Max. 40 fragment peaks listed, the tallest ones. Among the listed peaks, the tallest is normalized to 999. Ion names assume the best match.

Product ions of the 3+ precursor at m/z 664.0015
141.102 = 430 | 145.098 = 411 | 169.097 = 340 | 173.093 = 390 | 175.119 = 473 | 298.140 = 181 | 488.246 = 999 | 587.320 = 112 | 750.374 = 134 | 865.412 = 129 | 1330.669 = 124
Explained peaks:
ion	m/z
y1 +R	175.119
y4 +PTD	488.246
y5 +V	587.320
y6 +Y	750.374
y7 +D	865.412
b2 +AT	173.093
a2	145.098
internal PA-CO	141.102
internal PA	169.097
internal PAE	298.140
Sequence: ATPAEVKQDGKDYVPTDR
Certainty: 90%
Close rivals: none in contention
Matched intensity: 97%
Bond coverage: 6 of 17
Observed mass: 1988.983 Da
Order taken from the database: A1-T2, P3-K11, P15-D17

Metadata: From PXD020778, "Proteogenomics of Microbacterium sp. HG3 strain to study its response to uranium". The biological material was derived from Microbacterium sp. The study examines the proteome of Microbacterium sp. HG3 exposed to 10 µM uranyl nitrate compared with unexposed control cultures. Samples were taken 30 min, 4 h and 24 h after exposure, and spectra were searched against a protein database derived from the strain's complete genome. Experimental condition: strain: HG3. Peptides were produced with trypsin as the protease. Which instrument? Q Exactive HF.